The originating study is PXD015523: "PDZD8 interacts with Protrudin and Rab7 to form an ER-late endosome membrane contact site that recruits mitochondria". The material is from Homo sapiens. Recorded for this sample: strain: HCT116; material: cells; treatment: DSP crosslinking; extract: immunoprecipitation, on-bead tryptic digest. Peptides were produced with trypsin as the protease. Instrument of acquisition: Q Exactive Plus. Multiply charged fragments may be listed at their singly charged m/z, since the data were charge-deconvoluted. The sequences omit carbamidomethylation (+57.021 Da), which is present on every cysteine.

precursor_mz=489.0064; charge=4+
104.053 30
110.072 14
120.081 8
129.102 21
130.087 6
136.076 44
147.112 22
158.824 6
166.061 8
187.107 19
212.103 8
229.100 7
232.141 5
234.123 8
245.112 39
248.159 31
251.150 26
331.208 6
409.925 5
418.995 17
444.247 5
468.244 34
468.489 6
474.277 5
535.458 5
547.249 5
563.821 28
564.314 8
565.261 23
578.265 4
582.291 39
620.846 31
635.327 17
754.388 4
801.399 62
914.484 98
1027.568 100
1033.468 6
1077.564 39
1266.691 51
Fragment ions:
104.053 Imm-M
110.072 Imm-H
129.102 y1-H2O
130.087 y1-NH3
136.076 Imm-Y
147.112 y1
248.159 y2
251.150 b2
468.244 y4
563.821 b10 2+
565.261 y5-NH3
582.291 y5
620.846 b11 2+
801.399 b7
914.484 b8
1027.568 b9
Match: IHQDGIHILVNMNGYTK, probability 0.99
PTMs: none; Intensity explained: 68%; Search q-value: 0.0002; From protein: UDP-N-acetylglucosamine--peptide N-acetylglucosaminyltransferase 110 kDa subunit (OGT, O15294); Residues: 628-644